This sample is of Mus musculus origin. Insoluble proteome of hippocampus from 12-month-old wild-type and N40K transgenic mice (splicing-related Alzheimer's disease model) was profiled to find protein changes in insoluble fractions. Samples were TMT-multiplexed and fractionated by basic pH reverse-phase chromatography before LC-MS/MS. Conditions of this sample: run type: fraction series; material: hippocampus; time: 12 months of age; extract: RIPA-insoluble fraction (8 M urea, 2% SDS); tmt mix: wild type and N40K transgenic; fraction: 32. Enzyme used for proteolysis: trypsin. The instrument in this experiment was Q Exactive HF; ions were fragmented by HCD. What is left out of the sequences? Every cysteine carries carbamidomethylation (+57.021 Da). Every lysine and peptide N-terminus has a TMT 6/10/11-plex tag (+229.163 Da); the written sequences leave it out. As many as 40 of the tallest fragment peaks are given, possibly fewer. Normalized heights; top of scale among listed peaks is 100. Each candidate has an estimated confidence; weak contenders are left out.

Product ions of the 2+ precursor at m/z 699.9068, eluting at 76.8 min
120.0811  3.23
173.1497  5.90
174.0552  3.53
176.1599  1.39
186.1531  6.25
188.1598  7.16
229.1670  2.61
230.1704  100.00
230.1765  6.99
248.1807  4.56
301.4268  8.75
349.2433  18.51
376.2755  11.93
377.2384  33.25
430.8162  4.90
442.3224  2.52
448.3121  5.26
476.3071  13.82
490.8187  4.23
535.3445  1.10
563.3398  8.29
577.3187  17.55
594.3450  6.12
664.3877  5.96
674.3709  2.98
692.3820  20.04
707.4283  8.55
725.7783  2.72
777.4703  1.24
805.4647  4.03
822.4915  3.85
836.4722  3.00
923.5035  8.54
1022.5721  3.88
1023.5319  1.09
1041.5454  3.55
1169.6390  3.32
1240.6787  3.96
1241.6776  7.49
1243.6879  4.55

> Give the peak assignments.
y1 +K = 376.28, y2 +W(diox) = 594.35, y3 +L = 707.43, y4 +E = 836.47, y5 +S = 923.50, y6 +V = 1022.57, b1 +F = 377.24, b2 +V = 476.31, b3 +S = 563.34, b4 +E = 692.38, b5 +L = 805.46, b6 +W(diox) = 1023.53, y2-17 = 577.32, b4-18 = 674.37, a1 = 349.24, a2 = 448.31, a3 = 535.34, a4 = 664.39, a5 = 777.47, Imm-F = 120.08, tag ion = 230.17

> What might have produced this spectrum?
FVSELW(diox)K (confidence 0.90)

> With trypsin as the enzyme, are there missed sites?
No missed cleavages.

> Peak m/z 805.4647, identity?
Ion: b5. m/z: 805.4647. Corresponds to the first 5 residues (FVSEL), charge 1+.